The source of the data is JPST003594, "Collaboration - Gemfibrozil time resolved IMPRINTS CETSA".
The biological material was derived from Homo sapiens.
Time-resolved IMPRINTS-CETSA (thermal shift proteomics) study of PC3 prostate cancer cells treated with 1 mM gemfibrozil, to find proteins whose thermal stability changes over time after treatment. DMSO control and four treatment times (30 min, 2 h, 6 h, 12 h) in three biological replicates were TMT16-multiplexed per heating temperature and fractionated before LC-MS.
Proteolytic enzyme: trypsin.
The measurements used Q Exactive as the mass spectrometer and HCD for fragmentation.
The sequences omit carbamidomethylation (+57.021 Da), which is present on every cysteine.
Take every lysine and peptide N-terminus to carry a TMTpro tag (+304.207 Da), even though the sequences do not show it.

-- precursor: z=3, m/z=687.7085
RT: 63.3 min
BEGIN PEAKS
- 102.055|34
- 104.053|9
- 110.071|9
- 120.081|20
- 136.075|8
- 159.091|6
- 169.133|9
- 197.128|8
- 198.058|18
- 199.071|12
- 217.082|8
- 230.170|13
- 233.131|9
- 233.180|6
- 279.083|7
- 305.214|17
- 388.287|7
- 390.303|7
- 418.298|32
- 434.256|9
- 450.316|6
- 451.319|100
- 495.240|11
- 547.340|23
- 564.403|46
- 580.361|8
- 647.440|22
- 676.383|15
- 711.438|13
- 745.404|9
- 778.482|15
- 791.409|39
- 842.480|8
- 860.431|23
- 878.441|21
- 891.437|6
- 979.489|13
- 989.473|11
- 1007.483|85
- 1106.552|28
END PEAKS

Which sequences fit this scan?
IEEDSEVLMM[Oxidation]IK
Certainty: highly likely, 95%
Runners-up: nothing close

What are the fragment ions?
immonium E = 102.055, immonium M = 104.053, internal SE-H2O = 199.071, internal SE = 217.082, internal MM[Oxidation] = 279.083, intact tag = 305.214, a1 = 390.303, b1 = 418.298, y1 = 451.319, b2 = 547.340, y2 = 564.403, y3-CH4SO = 647.440, b3 = 676.383, y3 = 711.438, y4-CH4SO = 778.482, b4 = 791.409, y4 = 842.480, b5-H2O = 860.431, b5 = 878.441, a6 = 979.489, b6-H2O = 989.473, b6 = 1007.483, b7 = 1106.552

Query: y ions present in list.
y1, y2, y3 and y4.